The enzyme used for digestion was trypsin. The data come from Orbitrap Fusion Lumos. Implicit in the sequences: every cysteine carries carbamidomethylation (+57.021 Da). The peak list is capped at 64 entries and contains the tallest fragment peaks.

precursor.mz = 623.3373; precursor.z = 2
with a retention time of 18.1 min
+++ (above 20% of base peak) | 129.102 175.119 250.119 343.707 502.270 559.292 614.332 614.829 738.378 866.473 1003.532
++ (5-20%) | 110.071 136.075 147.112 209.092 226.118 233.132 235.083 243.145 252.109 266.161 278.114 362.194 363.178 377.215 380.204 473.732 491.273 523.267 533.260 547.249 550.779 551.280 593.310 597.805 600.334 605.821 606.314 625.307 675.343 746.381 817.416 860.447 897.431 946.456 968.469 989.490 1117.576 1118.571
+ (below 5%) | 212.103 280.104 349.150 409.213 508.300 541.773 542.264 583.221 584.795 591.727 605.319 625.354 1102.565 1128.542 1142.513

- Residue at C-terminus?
  Arginine, written R.

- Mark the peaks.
  y1 = 175.12; y3 = 377.22; y6 = 738.38; y7 = 866.47; y8 = 1003.53; y8++ = 502.27; y9 = 1117.58; y9++ = 559.29; b2 = 243.15; b3 = 380.20; b4 = 508.30; y9-NH3++ = 550.78; b2-NH3 = 226.12; b3-H2O = 362.19; b3-NH3 = 363.18; b4-NH3 = 491.27; b5-H2O = 605.32; prec-H2O++ = 614.33; prec-NH3++ = 614.83; int. NH = 252.11; int. HK = 266.16; immonium H = 110.07; y9 isotope = 1118.57

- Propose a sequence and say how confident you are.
  1) KNHKDFVTTR (confident)